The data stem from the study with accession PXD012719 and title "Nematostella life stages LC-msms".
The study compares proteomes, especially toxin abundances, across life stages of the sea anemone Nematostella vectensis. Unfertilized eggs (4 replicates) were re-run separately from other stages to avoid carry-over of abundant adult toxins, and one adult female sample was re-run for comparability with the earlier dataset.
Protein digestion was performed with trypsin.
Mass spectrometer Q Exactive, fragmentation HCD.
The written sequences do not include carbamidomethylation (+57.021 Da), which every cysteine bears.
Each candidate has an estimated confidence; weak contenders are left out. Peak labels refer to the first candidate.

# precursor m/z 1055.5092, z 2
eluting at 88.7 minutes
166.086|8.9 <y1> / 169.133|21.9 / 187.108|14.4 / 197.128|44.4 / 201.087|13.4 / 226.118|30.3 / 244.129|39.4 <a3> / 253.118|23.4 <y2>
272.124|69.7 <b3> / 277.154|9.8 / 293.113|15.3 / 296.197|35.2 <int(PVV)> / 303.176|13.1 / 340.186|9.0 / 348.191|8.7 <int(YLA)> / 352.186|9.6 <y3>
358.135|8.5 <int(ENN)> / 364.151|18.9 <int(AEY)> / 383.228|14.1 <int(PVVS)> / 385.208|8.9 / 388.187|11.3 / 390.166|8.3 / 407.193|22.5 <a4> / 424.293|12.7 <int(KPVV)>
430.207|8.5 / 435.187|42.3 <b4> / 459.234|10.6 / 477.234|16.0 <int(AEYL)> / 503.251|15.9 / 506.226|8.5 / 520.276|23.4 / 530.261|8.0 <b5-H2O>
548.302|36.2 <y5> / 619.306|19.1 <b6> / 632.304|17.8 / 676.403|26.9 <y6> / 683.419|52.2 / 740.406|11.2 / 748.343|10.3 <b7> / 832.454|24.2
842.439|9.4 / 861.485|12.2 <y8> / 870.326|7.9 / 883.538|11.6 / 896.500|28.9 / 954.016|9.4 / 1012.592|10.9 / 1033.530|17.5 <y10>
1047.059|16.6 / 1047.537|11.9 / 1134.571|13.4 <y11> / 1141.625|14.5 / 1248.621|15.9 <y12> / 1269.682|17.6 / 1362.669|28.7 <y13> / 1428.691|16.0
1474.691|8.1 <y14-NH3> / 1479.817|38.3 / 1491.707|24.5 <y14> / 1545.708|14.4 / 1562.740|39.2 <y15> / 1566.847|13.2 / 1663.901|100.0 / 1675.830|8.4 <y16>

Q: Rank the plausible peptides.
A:
* AAEYLAENNTGDNAKPVVSF | 99%